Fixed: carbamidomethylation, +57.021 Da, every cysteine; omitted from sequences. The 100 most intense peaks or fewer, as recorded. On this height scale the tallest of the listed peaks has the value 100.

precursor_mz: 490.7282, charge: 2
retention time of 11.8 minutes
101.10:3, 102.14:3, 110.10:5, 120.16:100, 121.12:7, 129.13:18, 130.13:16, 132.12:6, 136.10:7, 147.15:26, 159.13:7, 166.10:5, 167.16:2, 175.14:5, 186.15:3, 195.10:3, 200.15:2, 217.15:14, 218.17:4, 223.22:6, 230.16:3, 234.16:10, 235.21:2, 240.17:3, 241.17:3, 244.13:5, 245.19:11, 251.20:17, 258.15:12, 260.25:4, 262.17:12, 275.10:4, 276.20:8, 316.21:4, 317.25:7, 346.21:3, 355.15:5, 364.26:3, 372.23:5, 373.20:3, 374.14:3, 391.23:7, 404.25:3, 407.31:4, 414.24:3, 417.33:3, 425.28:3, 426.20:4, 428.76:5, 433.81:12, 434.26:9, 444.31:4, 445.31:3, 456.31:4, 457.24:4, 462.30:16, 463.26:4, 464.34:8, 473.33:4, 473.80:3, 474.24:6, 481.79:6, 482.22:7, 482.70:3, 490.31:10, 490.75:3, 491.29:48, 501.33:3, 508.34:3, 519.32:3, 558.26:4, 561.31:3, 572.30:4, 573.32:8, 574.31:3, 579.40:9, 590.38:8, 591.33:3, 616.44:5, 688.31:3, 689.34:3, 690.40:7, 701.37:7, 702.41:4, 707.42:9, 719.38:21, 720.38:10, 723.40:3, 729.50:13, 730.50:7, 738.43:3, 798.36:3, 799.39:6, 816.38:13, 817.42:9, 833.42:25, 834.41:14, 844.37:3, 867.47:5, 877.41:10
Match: FNEQWEK
Assignment confidence: 99%
Alternatives: none close
Elemental formula: C45H61N11O14; Error: +1.9 ppm; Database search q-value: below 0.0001; Protein match: Uncharacterized protein (Nmar_1590, A9A608); Precursor neutral mass: 979.442 Da
Assigned peaks:
129.13 → y1-H2O
147.15 → y1
159.13 → imm(W)
234.16 → a2
244.13 → b2-H2O
245.19 → b2-NH3
258.15 → y2-H2O
262.17 → b2
276.20 → y2
374.14 → b3-NH3
391.23 → b3
444.31 → y3-H2O
462.30 → y3
463.26 → y3 13C
501.33 → b4-H2O
519.32 → b4
572.30 → y4-H2O
573.32 → y4-NH3
574.31 → y4-NH3 13C
590.38 → y4
591.33 → y4 13C
688.31 → b5-NH3
701.37 → y5-H2O
719.38 → y5
720.38 → y5 13C
816.38 → b6-H2O or y6-NH3
833.42 → y6
834.41 → b6

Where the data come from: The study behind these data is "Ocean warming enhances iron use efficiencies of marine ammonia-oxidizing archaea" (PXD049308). Taxonomy: Nitrosopumilus maritimus SCM1. Proteins were digested with trypsin. The peptides were measured on Orbitrap Fusion. Fragment masses are of low resolution, good to about 0.5 m/z.